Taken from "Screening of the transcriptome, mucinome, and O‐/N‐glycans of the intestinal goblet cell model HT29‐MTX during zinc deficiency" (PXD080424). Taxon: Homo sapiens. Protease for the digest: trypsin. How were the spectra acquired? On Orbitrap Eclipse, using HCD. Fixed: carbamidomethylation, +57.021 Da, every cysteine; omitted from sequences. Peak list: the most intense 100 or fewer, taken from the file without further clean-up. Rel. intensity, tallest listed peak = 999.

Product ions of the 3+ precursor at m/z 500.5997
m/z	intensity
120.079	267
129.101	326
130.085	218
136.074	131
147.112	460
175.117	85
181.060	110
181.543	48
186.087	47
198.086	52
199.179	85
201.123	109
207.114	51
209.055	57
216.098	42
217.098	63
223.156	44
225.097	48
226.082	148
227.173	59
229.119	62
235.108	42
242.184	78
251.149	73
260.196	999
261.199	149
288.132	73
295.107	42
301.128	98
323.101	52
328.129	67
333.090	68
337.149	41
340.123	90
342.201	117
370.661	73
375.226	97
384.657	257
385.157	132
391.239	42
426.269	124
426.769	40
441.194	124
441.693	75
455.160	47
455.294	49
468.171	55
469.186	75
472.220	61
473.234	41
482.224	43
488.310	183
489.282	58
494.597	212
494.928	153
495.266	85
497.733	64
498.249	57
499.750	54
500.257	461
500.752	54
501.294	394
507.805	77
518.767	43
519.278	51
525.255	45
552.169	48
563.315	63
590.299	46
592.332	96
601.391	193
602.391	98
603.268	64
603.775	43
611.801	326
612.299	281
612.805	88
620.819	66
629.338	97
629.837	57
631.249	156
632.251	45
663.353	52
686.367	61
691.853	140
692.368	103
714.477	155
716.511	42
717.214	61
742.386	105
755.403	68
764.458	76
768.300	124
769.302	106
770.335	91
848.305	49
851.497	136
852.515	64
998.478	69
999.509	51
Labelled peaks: 147.112 y1 | 260.196 y2 | 375.226 y3 | 488.310 y4 | 601.391 y5 | 714.477 y6 | 426.269 y7 2+ | 507.805 y8 2+ | 629.338 y10 2+ | 686.367 y11 2+ | 129.101 y1-H2O | 130.085 y1-NH3 | 563.315 y9-H2O 2+ | 225.097 b2-H2O | 226.082 b2-NH3 | 340.123 b3-NH3 | 631.249 b5-H2O | 768.300 b6-H2O | 384.657 b6-H2O 2+ | 441.194 b7-H2O 2+ | 497.733 b8-H2O 2+ | 611.801 b10-H2O 2+ | 494.597 p-H2O 3+ | 199.179 int IL-CO | 201.123 int LD-CO | 223.156 int HI-CO | 227.173 int IL | 229.119 int LD | 251.149 int HI | 301.128 int YH | 342.201 int LLD | 136.074 imm. Y | 261.199 y2 isotope | 385.157 b6-H2O 2+ isotope | 426.769 y7 2+ isotope | 441.693 b7-H2O 2+ isotope | 494.928 p-H2O 3+ isotope | 495.266 p-H2O 3+ 2nd isotope | 602.391 y5 isotope | 612.299 b10-H2O 2+ isotope | 612.805 b10-H2O 2+ 2nd isotope | 629.837 y10 2+ isotope | 632.251 b5-H2O isotope | 769.302 b6-H2O isotope
Best match: QNNEYHILLDIK (prob. 99%)
PTMs: none
Share of listed intensity explained: 60%
Cleavages seen: 10 of 11
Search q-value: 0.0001
Protein: Keratin, type I cytoskeletal 20 (KRT20, P35900)
Position in protein: 349-360
Taxon: Homo sapiens
Order not fixed by the main ion series: N3-E4